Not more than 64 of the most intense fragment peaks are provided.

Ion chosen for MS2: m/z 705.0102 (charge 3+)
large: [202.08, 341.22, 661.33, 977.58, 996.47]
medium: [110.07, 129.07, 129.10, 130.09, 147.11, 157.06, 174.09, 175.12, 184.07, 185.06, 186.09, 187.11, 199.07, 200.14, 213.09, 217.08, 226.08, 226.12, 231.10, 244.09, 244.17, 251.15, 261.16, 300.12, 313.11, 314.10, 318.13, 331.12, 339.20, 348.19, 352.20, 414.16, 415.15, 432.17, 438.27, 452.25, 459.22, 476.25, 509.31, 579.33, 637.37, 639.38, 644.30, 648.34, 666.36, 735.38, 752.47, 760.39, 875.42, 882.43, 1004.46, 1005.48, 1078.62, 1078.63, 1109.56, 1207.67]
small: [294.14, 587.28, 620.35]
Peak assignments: y1 147.11 | y2 261.16 | y3 348.19 | y4 476.25 | y6 661.33 | y7 760.39 | y8 875.42 | y9 1004.46 | b2 251.15 | b3 352.20 | b5 579.33 | b6 666.36 | b8 882.43 | b9 996.47 | b10 1109.56 | y1-18 129.10 | y1-17 130.09 | y4-17 459.22 | y5-17 587.28 | y5-17(2+) 294.14 | y6-17 644.30 | b6-18 648.34 | b7-18 735.38 | SEN-18 internal 313.11 | SEN internal 331.12 | H immonium 110.07 | y9 M+1 1005.48
Match: LHTLNSSENIEDVGQQSNK
Match confidence: 0.99
Close rivals: none found
PTMs: none | Monoisotopic mass: 2112.0083 Da | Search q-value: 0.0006 | Precursor neutral mass: 2112.009 Da

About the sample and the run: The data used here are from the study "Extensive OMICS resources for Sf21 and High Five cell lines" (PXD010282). Species in the dataset: Spodoptera frugiperda and Trichoplusia ni. The digestion used trypsin. These are deconvoluted peaks, so an ion of higher charge, the precursor included, can appear at its 1+ m/z.